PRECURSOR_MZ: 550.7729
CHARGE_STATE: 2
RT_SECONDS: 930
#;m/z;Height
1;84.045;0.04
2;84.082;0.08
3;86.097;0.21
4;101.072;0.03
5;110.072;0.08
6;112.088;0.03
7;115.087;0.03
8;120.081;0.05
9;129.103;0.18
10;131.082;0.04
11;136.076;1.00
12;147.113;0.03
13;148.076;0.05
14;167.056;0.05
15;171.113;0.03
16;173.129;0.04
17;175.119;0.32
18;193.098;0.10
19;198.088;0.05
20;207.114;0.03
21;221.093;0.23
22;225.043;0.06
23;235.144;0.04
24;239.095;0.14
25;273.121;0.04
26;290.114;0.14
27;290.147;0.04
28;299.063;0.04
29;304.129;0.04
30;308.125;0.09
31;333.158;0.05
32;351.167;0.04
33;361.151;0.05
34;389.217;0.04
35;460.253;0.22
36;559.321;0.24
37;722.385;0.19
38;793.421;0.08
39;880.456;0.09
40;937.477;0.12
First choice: YGSAYVAVDR
Posterior probability: 99%
Lower-ranked matches: none
Modified residues: none | Calculated mass: 1099.5298 Da | Explained intensity: 68% | Cleavages seen: 9 of 9 | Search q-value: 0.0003 | Organism: Nitrospira moscoviensis | Stretches of unproven order: none
Explained peaks:
112.088,imm. R-NH3
136.076,imm. Y
171.113,int(VA)
175.119,y(1)
193.098,a(2)
221.093,b(2)
273.121,y(2)-NH3
290.114,b(3)-H2O
290.147,y(2)
308.125,b(3)
361.151,b(4)-H2O
389.217,y(3)
460.253,y(4)
559.321,y(5)
722.385,y(6)
793.421,y(7)
880.456,y(8)
937.477,y(9)

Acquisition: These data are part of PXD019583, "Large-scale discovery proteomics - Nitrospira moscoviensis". Sampled organism(s): Nitrospira moscoviensis. The peptides come from proteins digested with trypsin. The peptides were measured on Q Exactive.